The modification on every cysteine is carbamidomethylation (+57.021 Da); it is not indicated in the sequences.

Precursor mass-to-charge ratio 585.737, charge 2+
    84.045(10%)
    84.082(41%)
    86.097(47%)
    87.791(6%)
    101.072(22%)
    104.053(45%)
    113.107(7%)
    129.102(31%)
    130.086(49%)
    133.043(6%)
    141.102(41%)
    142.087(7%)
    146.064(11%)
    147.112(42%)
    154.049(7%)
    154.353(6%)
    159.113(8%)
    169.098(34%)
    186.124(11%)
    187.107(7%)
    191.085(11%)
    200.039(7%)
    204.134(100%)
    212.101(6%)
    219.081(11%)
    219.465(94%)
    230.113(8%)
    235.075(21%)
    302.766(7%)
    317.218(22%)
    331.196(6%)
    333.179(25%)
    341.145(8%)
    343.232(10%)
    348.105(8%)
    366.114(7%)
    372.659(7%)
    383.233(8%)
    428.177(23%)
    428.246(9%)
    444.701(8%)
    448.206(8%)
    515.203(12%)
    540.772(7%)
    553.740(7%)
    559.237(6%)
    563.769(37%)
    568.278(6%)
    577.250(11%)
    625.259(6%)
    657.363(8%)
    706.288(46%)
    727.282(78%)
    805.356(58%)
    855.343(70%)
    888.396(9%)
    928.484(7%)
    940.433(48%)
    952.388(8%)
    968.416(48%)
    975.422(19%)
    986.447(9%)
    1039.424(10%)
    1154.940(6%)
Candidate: MSM(ox)VEEDGEK
Confidence: 0.75
Runners-up: M(ox)SMVEEDGEK (0.20)
Protein match: Glycogen phosphorylase (Glyp, Q9XTL9)
Location: 429-438
Species: Drosophila melanogaster
Neutral mass: 1169.459 Da
Fragment annotation (top candidate): {"805.356": "y7", "130.086": "y1-NH3", "706.288": "y6", "104.053": "immonium M", "147.112": "y1", "84.082": "immonium K-NH3", "129.102": "y1-H2O", "333.179": "y3", "975.422": "y9-CH4SO", "219.081": "b2", "577.250": "y5", "191.085": "a2", "84.045": "immonium E-H2O", "1039.424": "y9", "888.396": "y8-CH4SO", "348.105": "b3-H2O", "448.206": "y4", "952.388": "y8", "366.114": "b3", "553.740": "precursor-CH4SO 2+", "559.237": "y5-H2O"}

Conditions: Organism: Drosophila melanogaster. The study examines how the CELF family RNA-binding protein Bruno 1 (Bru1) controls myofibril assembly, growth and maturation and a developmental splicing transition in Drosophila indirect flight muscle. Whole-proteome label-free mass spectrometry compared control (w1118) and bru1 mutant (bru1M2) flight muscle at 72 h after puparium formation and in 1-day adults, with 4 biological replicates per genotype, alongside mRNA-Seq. The sample: material: flight muscle. The protein sample was treated with trypsin for digestion. The instrument was Q Exactive HF, and the fragmentation method was HCD.